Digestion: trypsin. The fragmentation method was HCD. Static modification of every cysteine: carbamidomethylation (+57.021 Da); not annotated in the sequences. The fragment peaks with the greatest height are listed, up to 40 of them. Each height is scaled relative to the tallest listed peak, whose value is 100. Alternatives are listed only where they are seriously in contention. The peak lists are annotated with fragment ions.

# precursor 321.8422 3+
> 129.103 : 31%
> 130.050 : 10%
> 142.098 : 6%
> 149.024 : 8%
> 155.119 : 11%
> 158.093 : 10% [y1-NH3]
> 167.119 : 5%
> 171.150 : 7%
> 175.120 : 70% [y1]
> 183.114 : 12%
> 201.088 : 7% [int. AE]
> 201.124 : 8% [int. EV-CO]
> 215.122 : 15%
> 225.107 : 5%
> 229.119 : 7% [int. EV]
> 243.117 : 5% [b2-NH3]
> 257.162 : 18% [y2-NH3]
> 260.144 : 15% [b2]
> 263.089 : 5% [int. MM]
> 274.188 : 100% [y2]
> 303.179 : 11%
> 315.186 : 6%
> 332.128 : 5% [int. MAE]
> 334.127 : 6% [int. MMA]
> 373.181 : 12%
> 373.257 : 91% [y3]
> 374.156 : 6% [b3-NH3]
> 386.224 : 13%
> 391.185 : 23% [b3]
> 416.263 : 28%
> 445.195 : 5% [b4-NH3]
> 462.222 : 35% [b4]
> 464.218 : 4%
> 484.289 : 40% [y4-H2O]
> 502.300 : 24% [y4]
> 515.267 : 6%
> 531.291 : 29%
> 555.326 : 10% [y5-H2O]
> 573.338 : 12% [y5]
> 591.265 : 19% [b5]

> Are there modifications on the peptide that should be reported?
No, there is none to report.

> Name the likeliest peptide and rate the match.
KMMAEVVR [secure]

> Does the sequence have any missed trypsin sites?
The sequence shows 1: after K1.

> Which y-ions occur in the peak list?
y1, y2, y3, y4 and y5.